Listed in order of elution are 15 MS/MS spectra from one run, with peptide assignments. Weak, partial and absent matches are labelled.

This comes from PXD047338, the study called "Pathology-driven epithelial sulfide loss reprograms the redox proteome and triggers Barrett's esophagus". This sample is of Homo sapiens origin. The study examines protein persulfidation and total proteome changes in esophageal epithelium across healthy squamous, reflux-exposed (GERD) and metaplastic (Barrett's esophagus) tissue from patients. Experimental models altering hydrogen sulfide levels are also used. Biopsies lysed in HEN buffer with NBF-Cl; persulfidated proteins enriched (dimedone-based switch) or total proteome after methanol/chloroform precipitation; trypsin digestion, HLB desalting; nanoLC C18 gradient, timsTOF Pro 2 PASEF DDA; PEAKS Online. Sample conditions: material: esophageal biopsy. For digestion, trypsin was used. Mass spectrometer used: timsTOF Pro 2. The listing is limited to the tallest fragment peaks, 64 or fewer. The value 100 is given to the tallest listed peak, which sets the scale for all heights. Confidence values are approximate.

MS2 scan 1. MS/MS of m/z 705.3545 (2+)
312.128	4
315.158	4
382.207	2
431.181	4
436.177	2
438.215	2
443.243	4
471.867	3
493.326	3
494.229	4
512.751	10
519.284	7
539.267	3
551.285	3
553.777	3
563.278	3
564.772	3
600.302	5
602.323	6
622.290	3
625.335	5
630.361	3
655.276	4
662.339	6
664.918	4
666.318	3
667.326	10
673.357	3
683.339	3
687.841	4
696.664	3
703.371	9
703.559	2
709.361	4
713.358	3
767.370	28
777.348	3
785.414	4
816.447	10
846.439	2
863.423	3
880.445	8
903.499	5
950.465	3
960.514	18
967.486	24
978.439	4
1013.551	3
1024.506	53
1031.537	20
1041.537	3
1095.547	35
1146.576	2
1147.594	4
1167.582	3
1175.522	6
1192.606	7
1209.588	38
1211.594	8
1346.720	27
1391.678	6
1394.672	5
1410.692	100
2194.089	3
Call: SLNAGSLTM[Oxidation]SEKR [99%]
From protein: UTP--glucose-1-phosphate uridylyltransferase (UGP2, Q16851)
Peak annotations: y9++ at 512.751; y4 at 519.284; y10-H2O++ at 539.267; y5-CH4SO at 602.323; b7-H2O at 625.335; y5 at 666.318; p-CH4SO++ at 673.357; y6-CH4SO at 703.371; y6 at 767.370; y7-CH4SO at 816.447; y7-NH3 at 863.423; y7 at 880.445; y8-NH3 at 950.465; y8 at 967.486; b10 at 978.439; y9 at 1024.506; y10-CH4SO at 1031.537; y10 at 1095.547; y11 at 1209.588

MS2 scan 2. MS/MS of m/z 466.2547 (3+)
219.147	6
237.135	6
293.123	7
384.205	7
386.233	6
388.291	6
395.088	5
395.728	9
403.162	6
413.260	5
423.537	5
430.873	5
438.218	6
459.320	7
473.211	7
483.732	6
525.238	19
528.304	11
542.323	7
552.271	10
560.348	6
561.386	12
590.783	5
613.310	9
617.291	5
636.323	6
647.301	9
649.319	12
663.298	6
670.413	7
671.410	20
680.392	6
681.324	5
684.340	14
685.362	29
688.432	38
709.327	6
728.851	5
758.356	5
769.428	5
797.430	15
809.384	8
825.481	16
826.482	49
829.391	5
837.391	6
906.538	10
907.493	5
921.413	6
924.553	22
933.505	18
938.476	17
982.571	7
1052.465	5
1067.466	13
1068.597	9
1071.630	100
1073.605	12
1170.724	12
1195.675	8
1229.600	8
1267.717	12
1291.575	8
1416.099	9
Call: ED[Dehydrated]VFVHQTAIKK [50%] or E[Dehydrated]DVFVHQTAIKK [40%]
The site of the modification is ambiguous.
Peak annotations for the first candidate: internal-FVH at 384.205; y3 at 388.291; y4 at 459.320; b4 at 473.211; y6-H2O at 670.413; y6-NH3 at 671.410; y6 at 688.432; b6 at 709.327; y7 at 825.481; b7 at 837.391; y8-H2O at 906.538; b8-NH3 at 921.413; y8 at 924.553; y9 at 1071.630; y11 at 1267.717

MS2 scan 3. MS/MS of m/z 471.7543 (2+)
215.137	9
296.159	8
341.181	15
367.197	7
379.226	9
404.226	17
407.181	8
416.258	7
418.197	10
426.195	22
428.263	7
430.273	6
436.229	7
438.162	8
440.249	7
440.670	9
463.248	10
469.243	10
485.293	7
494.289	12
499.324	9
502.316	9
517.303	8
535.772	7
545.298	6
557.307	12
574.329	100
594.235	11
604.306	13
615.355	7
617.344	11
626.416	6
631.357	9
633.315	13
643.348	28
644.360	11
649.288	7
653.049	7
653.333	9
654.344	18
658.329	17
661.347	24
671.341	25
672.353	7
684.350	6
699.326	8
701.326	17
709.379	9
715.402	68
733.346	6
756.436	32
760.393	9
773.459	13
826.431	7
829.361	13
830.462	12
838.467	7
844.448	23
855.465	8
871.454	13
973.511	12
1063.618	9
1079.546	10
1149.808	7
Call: ADLS[Dehydrated]GITGAR [80%] or AD[Dehydrated]LSGITGAR [5%]
The site of the modification is ambiguous.
From protein: Alpha-1-antichymotrypsin (SERPINA3, P01011)
Peak annotations for the first candidate: internal-S[Dehydrated]GIT at 341.181; y4 at 404.226; b5 at 426.195; y9++ at 436.229; p-NH3++ at 463.248; y5 at 517.303; y6-NH3 at 557.307; y6 at 574.329; y7 at 643.348; y8 at 756.436; y9 at 871.454

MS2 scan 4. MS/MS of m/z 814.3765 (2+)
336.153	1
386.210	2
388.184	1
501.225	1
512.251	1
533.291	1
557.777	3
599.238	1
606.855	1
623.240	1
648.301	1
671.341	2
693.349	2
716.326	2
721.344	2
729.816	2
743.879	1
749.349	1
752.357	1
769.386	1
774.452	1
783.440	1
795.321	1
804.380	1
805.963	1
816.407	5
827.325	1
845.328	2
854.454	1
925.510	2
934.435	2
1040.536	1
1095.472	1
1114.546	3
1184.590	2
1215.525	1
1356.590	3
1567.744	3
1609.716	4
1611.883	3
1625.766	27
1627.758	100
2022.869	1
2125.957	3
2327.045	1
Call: GEEQGSDAALHFNPR [90%]
From protein: Galectin-7 (LGALS7, P47929)
Peak annotations: y3 at 386.210; y9-NH3++ at 512.251; y4 at 533.291; y12-NH3++ at 648.301; y13++ at 721.344; y6 at 783.440; b9-H2O at 827.325; b9 at 845.328; y7 at 854.454; y8 at 925.510; y9 at 1040.536; b11 at 1095.472; y11 at 1184.590; b13 at 1356.590; p at 1627.758

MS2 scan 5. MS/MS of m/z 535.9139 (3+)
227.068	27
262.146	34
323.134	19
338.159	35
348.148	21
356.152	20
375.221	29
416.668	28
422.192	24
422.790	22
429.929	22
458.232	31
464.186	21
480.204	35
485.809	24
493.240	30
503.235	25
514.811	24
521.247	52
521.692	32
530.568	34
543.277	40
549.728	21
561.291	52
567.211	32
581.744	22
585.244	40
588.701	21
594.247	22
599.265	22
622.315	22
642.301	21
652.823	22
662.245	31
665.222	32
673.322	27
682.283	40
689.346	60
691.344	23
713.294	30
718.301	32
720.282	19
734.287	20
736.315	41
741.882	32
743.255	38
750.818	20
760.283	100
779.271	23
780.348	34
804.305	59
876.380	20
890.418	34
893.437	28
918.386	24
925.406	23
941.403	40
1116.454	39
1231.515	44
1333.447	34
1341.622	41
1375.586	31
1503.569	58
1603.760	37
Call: KTGSQYDIQDAIDK and an aluminium ion in place of three protons (+23.958 Da), position not fixed by the fragments [40%]
Peak annotations: y3 at 375.221; y5-H2O at 543.277; y5 at 561.291; y6 at 689.346; b7 at 804.305; y8 at 941.403; b11 at 1231.515

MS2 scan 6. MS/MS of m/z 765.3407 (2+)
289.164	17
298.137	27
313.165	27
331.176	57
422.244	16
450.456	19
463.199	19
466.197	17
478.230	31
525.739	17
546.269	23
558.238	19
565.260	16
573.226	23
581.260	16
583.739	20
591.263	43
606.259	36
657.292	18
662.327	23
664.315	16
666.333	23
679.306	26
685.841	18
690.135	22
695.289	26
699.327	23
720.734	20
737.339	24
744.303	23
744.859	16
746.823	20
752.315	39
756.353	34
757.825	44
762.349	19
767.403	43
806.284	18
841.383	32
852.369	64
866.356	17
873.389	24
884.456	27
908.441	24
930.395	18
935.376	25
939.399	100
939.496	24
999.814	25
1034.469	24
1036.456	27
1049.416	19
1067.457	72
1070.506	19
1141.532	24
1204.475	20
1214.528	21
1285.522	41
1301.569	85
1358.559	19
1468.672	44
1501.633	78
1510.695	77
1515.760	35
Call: EVSFQSTGESEW[Oxidation]K [75%]
Peak annotations: b3-H2O at 298.137; y2-H2O at 331.176; y3 at 478.230; y4 at 565.260; y7 at 852.369; y8 at 939.399; y9 at 1067.457; y10 at 1214.528; y11 at 1301.569

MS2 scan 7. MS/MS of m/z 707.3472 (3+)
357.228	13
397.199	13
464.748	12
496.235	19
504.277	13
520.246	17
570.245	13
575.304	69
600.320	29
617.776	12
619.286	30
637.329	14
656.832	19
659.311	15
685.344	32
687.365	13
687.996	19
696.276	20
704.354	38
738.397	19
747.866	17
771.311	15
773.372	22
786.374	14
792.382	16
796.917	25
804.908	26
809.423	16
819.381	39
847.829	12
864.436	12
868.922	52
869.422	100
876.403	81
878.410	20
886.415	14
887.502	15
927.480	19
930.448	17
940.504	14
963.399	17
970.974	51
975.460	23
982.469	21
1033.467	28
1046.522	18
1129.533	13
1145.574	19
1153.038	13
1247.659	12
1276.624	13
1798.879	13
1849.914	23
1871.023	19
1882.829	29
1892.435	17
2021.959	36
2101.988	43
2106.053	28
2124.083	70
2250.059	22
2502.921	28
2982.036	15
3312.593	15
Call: VGNIEIKDLM[Dioxidation]VGDEASELR [90%]
From protein: Actin-related protein 2 (ACTR2, P61160)
Peak annotations: b5-NH3 at 496.235; y4 at 504.277; y5 at 575.304; y11-NH3++ at 617.776; y6 at 704.354; y13++ at 747.866; b14++ at 773.372; y7 at 819.381; y15++ at 868.922; y15++ iso1 at 869.422; y8 at 876.403; y9 at 975.460; y17++ at 982.469; b10 at 1145.574; y16 at 1849.914

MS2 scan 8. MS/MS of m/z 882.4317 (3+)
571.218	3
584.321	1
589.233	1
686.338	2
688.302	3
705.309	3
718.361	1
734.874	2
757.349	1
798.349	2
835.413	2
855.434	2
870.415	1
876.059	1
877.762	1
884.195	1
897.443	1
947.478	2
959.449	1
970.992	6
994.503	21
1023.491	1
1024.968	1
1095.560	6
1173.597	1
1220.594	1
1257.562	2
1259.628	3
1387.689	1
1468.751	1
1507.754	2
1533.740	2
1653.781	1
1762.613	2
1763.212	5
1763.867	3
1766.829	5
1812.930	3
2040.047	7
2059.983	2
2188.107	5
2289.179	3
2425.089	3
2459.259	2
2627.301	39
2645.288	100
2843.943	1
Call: QGN[Deamidated]GTFVQTDKPLYTPGQQVYFR [85%]
From protein: Alpha-2-macroglobulin-like protein 1 (A2ML1, A8K2U0)
Peak annotations: y4 at 584.321; b6-NH3 at 589.233; b7-NH3 at 688.302; b7 at 705.309; y12++ at 734.874; y7 at 897.443; y16++ at 970.992; y8 at 994.503; y9 at 1095.560; b12-NH3 at 1257.562; b13 at 1387.689; y12 at 1468.751; b14-NH3 at 1533.740; y15 at 1812.930; y17 at 2040.047; p at 2645.288

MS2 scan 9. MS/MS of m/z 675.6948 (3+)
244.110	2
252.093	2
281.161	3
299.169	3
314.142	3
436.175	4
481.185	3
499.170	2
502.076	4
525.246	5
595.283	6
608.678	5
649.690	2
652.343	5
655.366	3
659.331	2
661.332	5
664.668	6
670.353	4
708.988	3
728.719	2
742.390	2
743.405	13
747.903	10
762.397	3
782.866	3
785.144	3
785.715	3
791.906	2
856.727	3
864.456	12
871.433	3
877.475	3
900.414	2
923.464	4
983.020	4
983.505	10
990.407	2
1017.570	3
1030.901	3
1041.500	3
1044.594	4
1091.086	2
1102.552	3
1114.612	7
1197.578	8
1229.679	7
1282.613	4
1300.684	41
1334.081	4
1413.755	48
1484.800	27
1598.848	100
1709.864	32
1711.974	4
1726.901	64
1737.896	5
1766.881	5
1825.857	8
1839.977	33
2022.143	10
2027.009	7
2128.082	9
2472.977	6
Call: ANLQNAIADAEQRGELALK [90%]
From protein: Keratin, type II cytoskeletal 5 (KRT5, P13647)
Peak annotations: b3-H2O at 281.161; b3 at 299.169; internal-QNA at 314.142; b6-NH3 at 595.283; b15-NH3++ at 782.866; y10 at 1114.612; y12 at 1300.684; y13 at 1413.755; y14 at 1484.800; y15 at 1598.848; y16-NH3 at 1709.864; y16 at 1726.901; y17 at 1839.977

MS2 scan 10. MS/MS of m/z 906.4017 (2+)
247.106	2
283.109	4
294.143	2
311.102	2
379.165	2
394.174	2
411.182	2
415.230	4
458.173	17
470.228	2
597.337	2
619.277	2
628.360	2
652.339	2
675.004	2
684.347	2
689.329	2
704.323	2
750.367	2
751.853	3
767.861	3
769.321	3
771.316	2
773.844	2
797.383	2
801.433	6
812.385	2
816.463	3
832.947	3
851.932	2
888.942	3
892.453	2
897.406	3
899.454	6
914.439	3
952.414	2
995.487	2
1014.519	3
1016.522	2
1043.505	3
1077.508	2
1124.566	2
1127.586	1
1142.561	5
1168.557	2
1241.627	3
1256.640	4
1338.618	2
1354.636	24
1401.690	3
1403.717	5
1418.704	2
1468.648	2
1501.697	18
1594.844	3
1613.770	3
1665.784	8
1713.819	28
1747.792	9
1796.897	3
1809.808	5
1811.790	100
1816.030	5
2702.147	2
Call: M[Oxidation]YFPDVEFDIKS[Phospho]PK [60%]
Peak annotations: b2-CH4SO at 247.106; a2 at 283.109; b2 at 311.102; b3-CH4SO at 394.174; b3 at 458.173; y5 at 652.339; b6 at 769.321; y7-H3PO4 at 816.463; p-H2O++ at 897.406; y7 at 914.439; y9 at 1142.561; y11-H3PO4 at 1256.640; y11 at 1354.636; y12-H3PO4 at 1403.717; y12 at 1501.697; p at 1811.790

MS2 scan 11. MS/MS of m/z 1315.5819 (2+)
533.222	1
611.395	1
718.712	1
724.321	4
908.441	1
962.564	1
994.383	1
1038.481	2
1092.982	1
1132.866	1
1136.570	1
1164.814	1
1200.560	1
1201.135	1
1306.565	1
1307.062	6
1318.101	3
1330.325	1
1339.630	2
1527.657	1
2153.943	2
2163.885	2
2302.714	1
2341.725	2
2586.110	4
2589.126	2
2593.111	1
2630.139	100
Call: SEDFGVNEDLADSDARALYEAGER with an M+1 precursor [55%]
Peak annotations: y6 at 724.321; y8 at 908.441; y19-H2O++ at 1038.481; p-NH3++ at 1306.565; p-NH3++ iso1 at 1307.062

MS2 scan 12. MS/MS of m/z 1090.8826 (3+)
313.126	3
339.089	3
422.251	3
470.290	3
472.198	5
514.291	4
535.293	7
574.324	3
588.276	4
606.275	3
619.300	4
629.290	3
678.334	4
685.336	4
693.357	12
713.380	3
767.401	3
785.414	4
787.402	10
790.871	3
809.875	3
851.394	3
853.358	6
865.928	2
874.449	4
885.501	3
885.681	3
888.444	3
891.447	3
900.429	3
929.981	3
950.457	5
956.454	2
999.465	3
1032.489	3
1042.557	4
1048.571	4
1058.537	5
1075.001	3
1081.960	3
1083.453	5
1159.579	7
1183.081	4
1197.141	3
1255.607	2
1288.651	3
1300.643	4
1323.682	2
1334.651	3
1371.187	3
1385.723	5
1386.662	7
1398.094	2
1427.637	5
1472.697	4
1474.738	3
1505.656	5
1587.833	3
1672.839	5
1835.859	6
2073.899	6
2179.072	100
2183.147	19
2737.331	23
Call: K[Formyl]YTLPPGVDPTQVSSSLSPEGTLTVEAPM[Oxidation]PK [40%]
Peak annotations: y13++ at 693.357; b7-H2O at 767.401; b7 at 785.414; y7 at 787.402; y8 at 888.444; b17-NH3++ at 891.447; b23-H2O++ at 1183.081; y12 at 1288.651; y13 at 1385.723; y16 at 1672.839; y27 at 2737.331

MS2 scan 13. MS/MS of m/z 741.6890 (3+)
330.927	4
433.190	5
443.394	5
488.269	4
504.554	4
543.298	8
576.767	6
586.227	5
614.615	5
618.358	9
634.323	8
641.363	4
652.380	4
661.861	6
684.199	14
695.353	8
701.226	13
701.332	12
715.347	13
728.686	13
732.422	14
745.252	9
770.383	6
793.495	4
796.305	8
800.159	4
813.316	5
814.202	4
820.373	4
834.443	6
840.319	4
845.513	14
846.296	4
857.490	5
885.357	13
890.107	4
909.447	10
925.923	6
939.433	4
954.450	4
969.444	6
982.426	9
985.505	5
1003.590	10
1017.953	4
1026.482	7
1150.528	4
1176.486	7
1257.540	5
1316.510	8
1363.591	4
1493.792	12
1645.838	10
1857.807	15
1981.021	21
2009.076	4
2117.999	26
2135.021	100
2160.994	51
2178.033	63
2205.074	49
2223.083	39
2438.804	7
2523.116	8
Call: KLVDYILGTYQAIDEDTNK, carrying an aluminium ion in place of three protons (+23.958 Da) at an undetermined site [25%]
Peak annotations: b6 at 732.422; y6 at 745.252; y7-H2O at 840.319; b7 at 845.513; b9 at 1003.590; p at 2223.083

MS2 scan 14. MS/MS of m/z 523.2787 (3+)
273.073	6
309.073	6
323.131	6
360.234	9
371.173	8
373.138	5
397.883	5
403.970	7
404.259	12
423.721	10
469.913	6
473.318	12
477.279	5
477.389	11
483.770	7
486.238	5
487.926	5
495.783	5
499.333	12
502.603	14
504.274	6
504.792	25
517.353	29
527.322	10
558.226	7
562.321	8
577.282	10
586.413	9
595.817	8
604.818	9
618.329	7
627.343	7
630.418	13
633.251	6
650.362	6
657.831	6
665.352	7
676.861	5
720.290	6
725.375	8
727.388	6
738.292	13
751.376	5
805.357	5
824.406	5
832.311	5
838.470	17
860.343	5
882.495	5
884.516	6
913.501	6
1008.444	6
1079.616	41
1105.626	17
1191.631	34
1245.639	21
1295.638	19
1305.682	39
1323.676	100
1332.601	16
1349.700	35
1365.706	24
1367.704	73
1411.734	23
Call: GVDEATIIDILTKR with an aluminium ion in place of three protons (+23.958 Da) (unlocalised) [40%]
Peak annotations: y3 at 404.259; y4-H2O at 499.333; y13+++ at 504.274; y5 at 630.418; y7 at 882.495; y12 at 1411.734

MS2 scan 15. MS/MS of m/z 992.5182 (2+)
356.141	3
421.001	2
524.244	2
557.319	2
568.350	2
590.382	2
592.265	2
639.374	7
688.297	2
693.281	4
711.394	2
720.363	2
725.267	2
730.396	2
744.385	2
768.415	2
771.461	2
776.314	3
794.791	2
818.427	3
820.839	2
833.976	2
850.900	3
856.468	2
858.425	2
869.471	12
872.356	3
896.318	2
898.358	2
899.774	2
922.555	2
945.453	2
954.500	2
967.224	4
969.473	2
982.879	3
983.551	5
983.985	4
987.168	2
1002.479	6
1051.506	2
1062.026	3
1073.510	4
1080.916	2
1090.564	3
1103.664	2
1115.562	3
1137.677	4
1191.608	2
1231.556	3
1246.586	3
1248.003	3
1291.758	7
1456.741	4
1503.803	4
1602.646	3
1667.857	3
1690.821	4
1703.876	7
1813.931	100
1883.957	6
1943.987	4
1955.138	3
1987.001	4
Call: [Formyl]-VAPEEHPTLLTEAPLNPK [20%] or VAPEEHPT[Formyl]LLTEAPLNPK [15%]
The site of the modification is ambiguous.
Peak annotations for the first candidate: y5 at 568.350; y6 at 639.374; y7 at 768.415; y8 at 869.471; p-NH3++ at 983.985; b9 at 1002.479; b10 at 1115.562